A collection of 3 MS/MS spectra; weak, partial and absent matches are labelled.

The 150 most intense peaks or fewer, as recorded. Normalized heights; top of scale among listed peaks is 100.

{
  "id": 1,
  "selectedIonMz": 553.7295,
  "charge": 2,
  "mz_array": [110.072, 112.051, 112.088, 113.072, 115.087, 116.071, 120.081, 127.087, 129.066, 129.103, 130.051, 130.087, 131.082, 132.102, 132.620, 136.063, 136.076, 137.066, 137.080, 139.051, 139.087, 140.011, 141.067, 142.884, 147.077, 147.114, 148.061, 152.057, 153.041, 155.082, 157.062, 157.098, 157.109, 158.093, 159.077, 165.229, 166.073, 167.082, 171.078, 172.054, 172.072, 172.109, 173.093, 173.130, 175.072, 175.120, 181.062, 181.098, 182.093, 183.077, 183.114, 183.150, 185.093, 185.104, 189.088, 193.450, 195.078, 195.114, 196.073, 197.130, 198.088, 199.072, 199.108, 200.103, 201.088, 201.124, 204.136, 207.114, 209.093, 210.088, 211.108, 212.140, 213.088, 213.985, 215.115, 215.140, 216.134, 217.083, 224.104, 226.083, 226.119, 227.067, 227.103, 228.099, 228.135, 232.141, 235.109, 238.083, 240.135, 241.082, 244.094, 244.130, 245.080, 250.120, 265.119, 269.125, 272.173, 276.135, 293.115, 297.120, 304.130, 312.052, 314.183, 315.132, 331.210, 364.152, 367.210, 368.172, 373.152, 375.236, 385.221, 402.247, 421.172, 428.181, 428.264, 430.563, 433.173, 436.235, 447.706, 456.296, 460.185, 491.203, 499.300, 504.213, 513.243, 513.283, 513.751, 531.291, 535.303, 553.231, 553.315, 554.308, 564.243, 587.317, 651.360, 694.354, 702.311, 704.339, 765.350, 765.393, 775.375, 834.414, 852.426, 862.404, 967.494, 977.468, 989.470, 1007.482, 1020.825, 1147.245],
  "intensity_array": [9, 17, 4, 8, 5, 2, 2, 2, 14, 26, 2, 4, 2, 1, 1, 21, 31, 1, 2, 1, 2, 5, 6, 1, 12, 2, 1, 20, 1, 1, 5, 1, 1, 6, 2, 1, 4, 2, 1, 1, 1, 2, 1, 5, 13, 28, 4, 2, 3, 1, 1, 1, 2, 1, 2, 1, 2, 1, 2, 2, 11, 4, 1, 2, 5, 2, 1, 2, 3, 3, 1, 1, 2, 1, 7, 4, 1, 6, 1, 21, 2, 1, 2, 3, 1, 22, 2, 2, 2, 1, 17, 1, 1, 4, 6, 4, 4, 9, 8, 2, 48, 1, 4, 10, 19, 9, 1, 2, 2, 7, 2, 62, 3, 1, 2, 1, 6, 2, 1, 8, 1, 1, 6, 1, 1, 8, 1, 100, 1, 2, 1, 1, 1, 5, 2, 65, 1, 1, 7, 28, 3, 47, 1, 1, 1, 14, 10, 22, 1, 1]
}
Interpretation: SSS[Phospho]AYEAVGR 0.98
Elemental formula: C42H68N13O20P; Calculated mass: 1105.4441 Da; Intensity explained: 56%
What each peak is:
112.088	immonium R-17
129.103	internal VG-28
136.076	immonium Y
137.080	immonium Y+i
147.077	a_2
157.062	b_2-18
157.098	internal VG
157.109	y_1-18
158.093	y_1-17
173.093	internal EA-28
175.072	b_2
175.120	y_1
183.077	internal EA-18
201.088	internal EA
207.114	internal AY-28
215.115	y_2-17
228.135	internal AVG
232.141	y_2
235.109	internal AY
244.094	b_3-98
265.119	internal YE-28
293.115	internal YE
314.183	y_3-17
315.132	b_4-98
331.210	y_3
364.152	internal AYE
385.221	y_4-17
402.247	y_4
513.283	y_5-18
531.291	y_5
694.354	y_6
765.393	y_7
834.414	y_8-98

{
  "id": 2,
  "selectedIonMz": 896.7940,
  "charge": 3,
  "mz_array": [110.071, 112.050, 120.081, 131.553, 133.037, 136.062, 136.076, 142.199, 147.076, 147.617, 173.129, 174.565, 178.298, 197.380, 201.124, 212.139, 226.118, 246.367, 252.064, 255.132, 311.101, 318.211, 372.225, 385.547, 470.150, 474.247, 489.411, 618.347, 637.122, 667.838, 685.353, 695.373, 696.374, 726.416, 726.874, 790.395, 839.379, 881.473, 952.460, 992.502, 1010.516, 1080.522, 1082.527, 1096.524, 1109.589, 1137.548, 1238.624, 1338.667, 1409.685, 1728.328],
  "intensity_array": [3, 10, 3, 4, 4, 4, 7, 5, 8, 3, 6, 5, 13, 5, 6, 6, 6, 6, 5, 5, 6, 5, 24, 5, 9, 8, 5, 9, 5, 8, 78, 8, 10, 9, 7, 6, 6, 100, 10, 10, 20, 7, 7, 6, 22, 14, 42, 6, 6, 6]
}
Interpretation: RTS[Phospho]FPGLLQGLTVEVEPVPSEPQK 0.60 / RT[Phospho]SFPGLLQGLTVEVEPVPSEPQK 0.30
Too few site-determining ions to place the modification firmly.
What each peak is (top candidate):
120.081	immonium F
173.129	internal TV-28
201.124	internal TV
226.118	internal PQ
372.225	y_3
474.247	b_4-98
667.838	b_12-17^2
685.353	y_6
790.395	b_14^2
839.379	b_7
881.473	y_8
952.460	b_8
992.502	y_9-18
1010.516	y_9
1080.522	b_9
1109.589	y_10
1137.548	b_10
1238.624	y_11

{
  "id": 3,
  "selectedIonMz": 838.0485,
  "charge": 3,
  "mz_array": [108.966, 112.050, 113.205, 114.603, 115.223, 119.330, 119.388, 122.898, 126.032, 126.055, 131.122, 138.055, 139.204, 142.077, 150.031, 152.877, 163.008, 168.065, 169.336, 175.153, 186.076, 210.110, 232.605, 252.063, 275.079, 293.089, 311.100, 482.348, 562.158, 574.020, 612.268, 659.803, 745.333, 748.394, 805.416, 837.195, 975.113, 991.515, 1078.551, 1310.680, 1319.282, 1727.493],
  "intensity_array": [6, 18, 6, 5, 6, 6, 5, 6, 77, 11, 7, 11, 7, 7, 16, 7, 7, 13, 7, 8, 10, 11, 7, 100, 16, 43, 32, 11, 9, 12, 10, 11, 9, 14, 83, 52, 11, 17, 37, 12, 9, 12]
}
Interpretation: TDGGVSHS[Phospho]PSQTSLSSVGSNVSVSR 0.30 / T[Phospho]DGGVSHSPSQTSLSSVGSNVSVSR 0.10 / TDGGVS[Phospho]HSPSQTSLSSVGSNVSVSR 0.05 / TDGGVSHSPS[Phospho]QTSLSSVGSNVSVSR 0.05 / something unlisted 0.50
Too few site-determining ions to place the modification firmly.
What each peak is (top candidate):
612.268	b_13-98^2
748.394	y_7
805.416	y_8
991.515	y_10
1078.551	y_11

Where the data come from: Sample source (organism): Exaiptasia diaphana. Phosphoproteomics of the sea anemone Aiptasia comparing aposymbiotic (symbiont-free) and symbiotic anemones. Urea lysis, FASP trypsin/Lys-C digestion, high pH reversed-phase fractionation, TiO2 phosphopeptide enrichment, nanoLC on C18 with Q Exactive HF (DDA) or Orbitrap Fusion Lumos (DIA). Digest: trypsin. Peaks come from MaxQuant's processed lists, in which most multiply charged fragments are given as 1+.